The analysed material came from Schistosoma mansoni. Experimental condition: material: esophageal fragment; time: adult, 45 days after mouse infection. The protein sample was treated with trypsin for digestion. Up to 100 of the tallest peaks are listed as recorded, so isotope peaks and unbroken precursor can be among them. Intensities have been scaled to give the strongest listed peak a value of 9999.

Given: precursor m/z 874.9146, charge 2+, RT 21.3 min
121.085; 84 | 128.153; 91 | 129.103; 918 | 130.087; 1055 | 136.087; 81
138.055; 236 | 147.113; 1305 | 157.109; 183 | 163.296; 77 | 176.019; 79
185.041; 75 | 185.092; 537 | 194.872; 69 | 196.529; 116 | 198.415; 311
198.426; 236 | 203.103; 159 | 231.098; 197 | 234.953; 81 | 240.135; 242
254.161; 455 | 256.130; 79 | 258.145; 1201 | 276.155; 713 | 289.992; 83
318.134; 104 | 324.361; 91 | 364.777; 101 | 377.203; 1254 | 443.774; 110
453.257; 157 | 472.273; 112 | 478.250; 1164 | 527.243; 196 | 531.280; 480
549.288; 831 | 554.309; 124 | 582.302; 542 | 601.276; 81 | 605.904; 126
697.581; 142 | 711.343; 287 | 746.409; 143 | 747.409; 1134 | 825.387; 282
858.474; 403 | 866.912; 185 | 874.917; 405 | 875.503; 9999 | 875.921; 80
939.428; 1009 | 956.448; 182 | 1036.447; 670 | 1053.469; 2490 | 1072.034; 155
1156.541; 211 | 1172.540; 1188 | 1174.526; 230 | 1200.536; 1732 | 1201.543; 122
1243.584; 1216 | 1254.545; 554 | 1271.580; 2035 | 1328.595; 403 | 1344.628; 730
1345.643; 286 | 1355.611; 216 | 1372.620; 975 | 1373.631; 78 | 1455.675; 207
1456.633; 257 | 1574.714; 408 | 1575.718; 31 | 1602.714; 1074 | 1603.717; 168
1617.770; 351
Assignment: RPAQEENNNFATTEK, 99%
Calculated mass: 1747.8125 Da
Precursor mass error: +1.2 ppm
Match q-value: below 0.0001
Measured neutral mass: 1747.815 Da
Order not fixed by the main ion series: R1-P2, A3-Q4
Fragment matches: 147.11 y1+ | 276.16 y2+ | 377.20 y3+ | 478.25 y4+ | 549.29 y5+ | 254.16 b2+ | 453.26 b4+ | 582.30 b5+ | 711.34 b6+ | 825.39 b7+ | 939.43 b8+ | 1053.47 b9+ | 527.24 b9++ | 1200.54 b10+ | 1271.58 b11+ | 1372.62 b12+ | 1602.71 b14+ | 129.10 y1-H2O+ | 130.09 y1-NH3+ | 258.15 y2-H2O+ | 531.28 y5-H2O+ | 1574.71 y14-H2O+ | 1036.45 b9-NH3+ | 1254.55 b11-NH3+ | 1355.61 b12-NH3+ | 1455.68 b13-H2O+ | 1456.63 b13-NH3+ | 1172.54 a10+ | 1243.58 a11+ | 1344.63 a12+ | 874.92 prec++ | 185.09 int(TT-H2O) | 203.10 int(TT) | 231.10 int(TE) | 1201.54 b10+ isotope | 1345.64 a12+ isotope | 1373.63 b12+ isotope | 1575.72 y14-H2O+ isotope | 1603.72 b14+ isotope